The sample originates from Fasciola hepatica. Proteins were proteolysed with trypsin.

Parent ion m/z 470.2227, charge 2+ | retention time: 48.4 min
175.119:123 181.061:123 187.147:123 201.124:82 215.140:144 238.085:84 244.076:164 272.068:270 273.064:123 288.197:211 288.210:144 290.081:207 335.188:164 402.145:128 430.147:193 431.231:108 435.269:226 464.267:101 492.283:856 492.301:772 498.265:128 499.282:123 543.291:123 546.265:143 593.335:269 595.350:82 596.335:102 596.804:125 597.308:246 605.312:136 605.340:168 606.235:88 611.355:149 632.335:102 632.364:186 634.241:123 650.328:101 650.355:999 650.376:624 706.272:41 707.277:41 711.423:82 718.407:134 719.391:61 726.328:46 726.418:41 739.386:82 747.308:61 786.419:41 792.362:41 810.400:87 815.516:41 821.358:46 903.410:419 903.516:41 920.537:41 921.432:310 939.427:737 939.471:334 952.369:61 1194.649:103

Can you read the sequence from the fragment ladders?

Neutral mass 938.431 Da (precursor m/z 470.2227, 2+).

The y ions, taken from the C-terminus, build up from water plus a proton (19.018):
y1 175.119: +156.101 = R
y3 435.269: +260.150 = a mass that would fit F + L/I
y4 492.301: +57.032 = G
y5 593.335: +101.034 = T
y6 650.355: +57.020 = G
y7 810.400: +160.045 = C(+57.02)
Remainder from the last y ion to MH+: 129.04 = E

The steps fix EC(+57.02)GTG(260.150 Da)R, where a mass stands for residues that they leave open.

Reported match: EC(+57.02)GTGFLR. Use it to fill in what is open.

260.150 Da is FL, whose residues add up to 260.152.
The whole peptide comes to 938.428 Da, against 938.431 measured.

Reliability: high, 99%
What each peak is:
y1 175.119
y3 435.269
y4 492.301
y5 593.335
y6 650.355
y7 810.400
b2 290.081
b2-H2O 272.068
b4-H2O 430.147
b6-H2O 634.241
b7-H2O 747.308